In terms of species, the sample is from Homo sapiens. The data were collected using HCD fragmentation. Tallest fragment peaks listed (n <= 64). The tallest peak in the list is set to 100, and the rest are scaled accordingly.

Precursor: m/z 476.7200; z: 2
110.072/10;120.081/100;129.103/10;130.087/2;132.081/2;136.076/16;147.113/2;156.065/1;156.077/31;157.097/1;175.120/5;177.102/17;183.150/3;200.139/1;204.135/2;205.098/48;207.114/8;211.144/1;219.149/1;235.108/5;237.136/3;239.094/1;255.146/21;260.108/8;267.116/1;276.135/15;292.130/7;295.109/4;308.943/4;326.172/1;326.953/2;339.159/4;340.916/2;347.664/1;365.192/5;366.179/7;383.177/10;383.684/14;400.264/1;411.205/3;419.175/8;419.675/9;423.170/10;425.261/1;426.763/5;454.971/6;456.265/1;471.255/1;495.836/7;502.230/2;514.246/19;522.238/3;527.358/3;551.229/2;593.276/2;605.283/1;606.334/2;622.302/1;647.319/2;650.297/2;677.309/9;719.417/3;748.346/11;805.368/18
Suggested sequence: FGAYMQVH
Posterior probability: 0.99
Could also be: none
Precursor error: -1.9 ppm
Intensity explained: 73%
Bonds covered: 6 of 7
Organism: Homo sapiens
Residues the ladder does not order: M5-Q6
Ion assignments: y1 156.077 | y2 255.146 | y4 514.246 | y5 677.309 | y5 2+ 339.159 | y6 748.346 | y7 805.368 | b2 205.098 | b3 276.135 | y2-H2O 237.136 | y3-H2O 365.192 | y3-NH3 366.179 | a2 177.102 | AY-CO internal 207.114 | AY internal 235.108 | MQ internal 260.108 | GAY internal 292.130 | YMQ internal 423.170 | YMQV internal 522.238 | imm H 110.072 | imm F 120.081 | imm Y 136.076